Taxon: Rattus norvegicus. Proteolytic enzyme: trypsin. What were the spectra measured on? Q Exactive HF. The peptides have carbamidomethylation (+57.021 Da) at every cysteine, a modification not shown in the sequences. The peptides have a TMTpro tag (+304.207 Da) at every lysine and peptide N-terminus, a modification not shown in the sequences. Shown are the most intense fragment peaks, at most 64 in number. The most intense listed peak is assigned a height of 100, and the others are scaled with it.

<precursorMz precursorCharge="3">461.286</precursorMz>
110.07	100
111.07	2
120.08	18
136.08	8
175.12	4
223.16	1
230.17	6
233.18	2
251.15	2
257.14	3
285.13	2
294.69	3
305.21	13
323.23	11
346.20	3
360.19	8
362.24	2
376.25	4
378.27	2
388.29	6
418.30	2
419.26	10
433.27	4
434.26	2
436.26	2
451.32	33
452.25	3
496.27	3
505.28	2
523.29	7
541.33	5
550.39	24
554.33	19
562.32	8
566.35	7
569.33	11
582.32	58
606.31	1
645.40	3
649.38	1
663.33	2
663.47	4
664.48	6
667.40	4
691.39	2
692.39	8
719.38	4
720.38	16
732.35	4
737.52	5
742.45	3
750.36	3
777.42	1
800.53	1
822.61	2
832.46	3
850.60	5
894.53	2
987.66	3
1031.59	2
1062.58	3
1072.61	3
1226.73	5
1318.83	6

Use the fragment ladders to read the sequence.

The precursor ion at m/z 461.286 carries charge 3+, so its neutral mass is 1380.836 Da.

y ions, from the C-terminus, starting at water plus a proton (19.018):
y1 451.32: +432.30 = K(+304.21)
y2 550.39: +99.07 = V
y3 663.47: +113.08 = L/I
y4 800.53: +137.06 = H
Beyond the last y ion, up to the whole peptide (MH+): 581.31 = possibly N + Y, after taking off the terminal +304.21

b series (read from the N-terminus; start 1.007, a proton):
b1 362.24: +361.23 = G with the terminal +304.21
b2 419.26: +57.02 = G
b3 582.32: +163.06 = Y
b4 719.38: +137.06 = H
b5 832.46: +113.08 = L/I
The last b ion falls 531.37 short of MH+ minus water, which corresponds to possibly K(+304.21) + V

With a calculated mass of 1380.837 Da, GGYHLVK is the matched peptide. Telling L from I takes more than these masses.

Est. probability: 99%
Marked peaks:
- 110.07: immonium H
- 582.32: b3
- 451.32: y1
- 550.39: y2
- 554.33: a3
- 305.21: tag ion
- 419.26: b2
- 136.08: immonium Y
- 360.19: b4(2+)
- 663.47: y3
- 719.38: b4
- 832.46: b5
- 251.15: int(HL)
- 362.24: b1
- 691.39: a4
- 223.16: int(HL-CO)
- 800.53: y4